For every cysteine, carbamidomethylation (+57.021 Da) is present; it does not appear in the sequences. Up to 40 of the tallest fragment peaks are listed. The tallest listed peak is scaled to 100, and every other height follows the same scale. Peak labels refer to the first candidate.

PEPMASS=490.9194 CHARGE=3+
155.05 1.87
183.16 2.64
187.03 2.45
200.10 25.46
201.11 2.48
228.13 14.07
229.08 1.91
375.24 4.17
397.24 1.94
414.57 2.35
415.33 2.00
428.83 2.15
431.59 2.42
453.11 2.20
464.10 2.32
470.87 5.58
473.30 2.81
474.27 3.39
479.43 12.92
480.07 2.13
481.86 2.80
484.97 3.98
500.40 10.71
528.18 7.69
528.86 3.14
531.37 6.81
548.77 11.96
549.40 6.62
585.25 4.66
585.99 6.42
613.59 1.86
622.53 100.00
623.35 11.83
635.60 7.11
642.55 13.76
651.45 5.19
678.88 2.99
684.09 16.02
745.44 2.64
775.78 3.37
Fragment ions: 200.10 is a2, 228.13 is b2, 375.24 is b3, 500.40 is y9^2, 548.77 is y10^2, 622.53 is y11^2, 678.88 is y12^2
Matches:
- NIFPHPSMSEAIK (confident, 99%)
Mods: none; Elemental formula: C66H103N17O19S; Calculated mass: 1469.7337 Da; Precursor mass error: +1.8 ppm; Intensity explained: 52%; Bonds covered: 4 of 12; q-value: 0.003; Precursor neutral mass: 1469.736 Da

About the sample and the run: This one is from Cutibacterium granulosum DSM 20700. Digest: trypsin. Precursors were fragmented using CID; instrument: Orbitrap Fusion Lumos. Fragment tolerance: 0.5 m/z.